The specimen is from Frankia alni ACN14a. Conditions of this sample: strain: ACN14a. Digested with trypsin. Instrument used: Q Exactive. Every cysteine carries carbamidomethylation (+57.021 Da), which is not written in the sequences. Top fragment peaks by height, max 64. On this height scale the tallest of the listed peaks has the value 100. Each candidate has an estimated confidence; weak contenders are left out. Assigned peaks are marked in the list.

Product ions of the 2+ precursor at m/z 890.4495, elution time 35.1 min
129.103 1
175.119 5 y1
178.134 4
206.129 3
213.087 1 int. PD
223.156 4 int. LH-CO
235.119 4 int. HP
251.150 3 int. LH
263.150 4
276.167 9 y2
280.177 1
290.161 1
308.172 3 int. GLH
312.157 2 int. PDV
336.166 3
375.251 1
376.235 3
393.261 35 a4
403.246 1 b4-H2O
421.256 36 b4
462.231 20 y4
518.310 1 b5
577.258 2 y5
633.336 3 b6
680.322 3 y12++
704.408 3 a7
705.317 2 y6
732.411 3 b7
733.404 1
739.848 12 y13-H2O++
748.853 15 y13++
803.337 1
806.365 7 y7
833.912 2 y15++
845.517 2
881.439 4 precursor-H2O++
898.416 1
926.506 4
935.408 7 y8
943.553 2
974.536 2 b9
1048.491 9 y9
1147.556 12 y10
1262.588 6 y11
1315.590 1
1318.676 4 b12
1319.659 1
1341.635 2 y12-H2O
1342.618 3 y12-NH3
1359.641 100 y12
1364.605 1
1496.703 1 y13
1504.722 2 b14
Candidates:
- LGLHPDVIETQDGETR	almost certain
Modifications: none
Monoisotopic mass: 1778.8799 Da
Share of listed intensity explained: 90%
Backbone bonds with an ion: 13 of 15
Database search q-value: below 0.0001
Species: Frankia alni
Measured neutral mass: 1778.884 Da
Residues the ladder does not order: G2-L3, G13-E14